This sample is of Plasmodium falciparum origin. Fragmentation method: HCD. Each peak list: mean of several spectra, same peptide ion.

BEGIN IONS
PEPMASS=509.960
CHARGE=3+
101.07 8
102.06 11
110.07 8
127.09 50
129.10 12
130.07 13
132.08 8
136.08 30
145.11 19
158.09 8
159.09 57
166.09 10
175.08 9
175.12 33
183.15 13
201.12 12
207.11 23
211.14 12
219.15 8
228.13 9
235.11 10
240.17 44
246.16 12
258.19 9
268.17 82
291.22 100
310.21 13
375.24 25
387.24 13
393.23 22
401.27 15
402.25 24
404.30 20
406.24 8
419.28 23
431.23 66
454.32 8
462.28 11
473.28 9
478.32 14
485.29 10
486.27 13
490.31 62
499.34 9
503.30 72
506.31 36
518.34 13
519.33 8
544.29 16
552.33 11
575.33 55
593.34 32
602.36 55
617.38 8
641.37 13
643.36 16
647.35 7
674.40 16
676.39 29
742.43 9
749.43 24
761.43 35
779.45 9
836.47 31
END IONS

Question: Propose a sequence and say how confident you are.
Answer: (+144.10)-TFLSVSFVQSLR
Reliability: firm, 99%

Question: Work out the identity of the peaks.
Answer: 175.12 -> y1, 375.24 -> y3, 503.30 -> y4, 602.36 -> y5, 749.43 -> y6, 836.47 -> y7, 246.16 -> b1, 393.23 -> b2, 506.31 -> b3, 593.34 -> b4, 779.45 -> b6, 158.09 -> y1-NH3, 485.29 -> y4-H2O, 486.27 -> y4-NH3, 575.33 -> b4-H2O, 674.40 -> b5-H2O, 761.43 -> b6-H2O, 478.32 -> a3, 101.07 -> immonium Q, 145.11 -> tag ion